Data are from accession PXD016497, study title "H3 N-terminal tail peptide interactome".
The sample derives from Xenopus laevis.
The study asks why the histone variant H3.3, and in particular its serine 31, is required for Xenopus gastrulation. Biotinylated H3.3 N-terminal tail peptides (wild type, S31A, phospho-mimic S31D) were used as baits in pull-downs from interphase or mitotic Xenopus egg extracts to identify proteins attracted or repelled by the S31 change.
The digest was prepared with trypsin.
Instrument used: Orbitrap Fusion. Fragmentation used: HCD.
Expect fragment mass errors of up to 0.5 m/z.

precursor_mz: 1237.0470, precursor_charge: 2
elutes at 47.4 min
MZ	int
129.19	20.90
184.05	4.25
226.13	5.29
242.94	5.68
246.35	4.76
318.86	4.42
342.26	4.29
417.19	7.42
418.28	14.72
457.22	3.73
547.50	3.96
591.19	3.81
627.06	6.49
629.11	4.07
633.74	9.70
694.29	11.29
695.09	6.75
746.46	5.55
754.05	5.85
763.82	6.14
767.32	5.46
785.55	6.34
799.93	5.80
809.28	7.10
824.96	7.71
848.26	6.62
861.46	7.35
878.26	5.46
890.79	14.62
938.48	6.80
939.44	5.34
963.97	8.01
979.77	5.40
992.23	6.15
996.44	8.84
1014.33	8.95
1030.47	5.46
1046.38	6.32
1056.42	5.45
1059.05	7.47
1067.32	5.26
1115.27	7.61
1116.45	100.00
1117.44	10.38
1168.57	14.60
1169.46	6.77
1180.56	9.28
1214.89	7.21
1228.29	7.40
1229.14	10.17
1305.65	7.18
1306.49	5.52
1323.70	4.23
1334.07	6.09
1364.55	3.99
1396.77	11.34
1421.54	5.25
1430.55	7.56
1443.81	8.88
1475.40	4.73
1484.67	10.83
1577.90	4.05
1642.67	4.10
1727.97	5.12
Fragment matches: 246.35 (y2 +VK), 418.28 (y4 +TA), 547.50 (y5 +E), 694.29 (y6 +F), 938.48 (y8 +ED), 1168.57 (y10 +DD), 1396.77 (y12 +DI), 1116.45 (y20²⁺), 746.46 (b7), 861.46 (b8 +D), 1305.65 (b12), 890.79 (b16²⁺), 963.97 (b17²⁺ +F), 129.19 (y1-H2O), 226.13 (b2-NH3), 1228.29 (precursor-H2O²⁺), 1169.46 (y10 isotope), 1306.49 (b12 isotope)
Sequences that fit:
1) NKPGYVSDESDIDDEDFETAVK (0.99)
PTMs: none | Error: -0.9 ppm | Matched intensity: 47% | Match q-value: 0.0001 | Residues whose order the peaks leave open: N1-K2, P3-S7, E9-S10, D11-I12, E15-D16, T19-A20, V21-K22